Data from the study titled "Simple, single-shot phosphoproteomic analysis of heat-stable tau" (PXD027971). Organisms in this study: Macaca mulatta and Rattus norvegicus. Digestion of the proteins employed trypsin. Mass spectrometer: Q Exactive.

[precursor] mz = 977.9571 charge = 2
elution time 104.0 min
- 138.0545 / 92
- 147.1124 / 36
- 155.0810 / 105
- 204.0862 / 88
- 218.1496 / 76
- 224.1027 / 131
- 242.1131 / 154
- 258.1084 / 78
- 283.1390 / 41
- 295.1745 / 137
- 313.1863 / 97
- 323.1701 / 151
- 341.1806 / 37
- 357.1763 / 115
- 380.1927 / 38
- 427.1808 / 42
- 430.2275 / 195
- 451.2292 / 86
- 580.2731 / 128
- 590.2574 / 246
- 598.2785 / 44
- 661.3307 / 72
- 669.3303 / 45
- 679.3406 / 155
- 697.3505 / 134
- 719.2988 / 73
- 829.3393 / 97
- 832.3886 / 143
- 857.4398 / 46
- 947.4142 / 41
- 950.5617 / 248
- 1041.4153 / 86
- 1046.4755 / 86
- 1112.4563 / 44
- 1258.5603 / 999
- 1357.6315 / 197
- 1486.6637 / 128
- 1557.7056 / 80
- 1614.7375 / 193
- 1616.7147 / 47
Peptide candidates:
1) GPSVGAEVPDVDLEC[Carbamidomethyl]PDAK (99%)
Formula: C82H131N21O32S
Calculated mass: 1953.8990 Da
Explained intensity: 79%
Cleavages seen: 15 of 18
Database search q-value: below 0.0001
Protein's organism: Macaca mulatta
Measured neutral mass: 1953.900 Da
Order taken from the database: G1-P2, P9-D10, P16-D17
Interpreted peaks: y1+ (147.1124), y2+ (218.1496), y4+ (430.2275), y5+ (590.2574), y6+ (719.2988), y7+ (832.3886), y8+ (947.4142), y9+ (1046.4755), y11+ (1258.5603), y12+ (1357.6315), y13+ (1486.6637), y14+ (1557.7056), y15+ (1614.7375), b2+ (155.0810), b3+ (242.1131), b4+ (341.1806), b7+ (598.2785), b8+ (697.3505), b3-H2O+ (224.1027), b4-H2O+ (323.1701), b5-H2O+ (380.1927), b6-H2O+ (451.2292), b7-H2O+ (580.2731), b8-H2O+ (679.3406), a4+ (313.1863), internal-GAE (258.1084), internal-VGAE (357.1763), internal-PDVD (427.1808)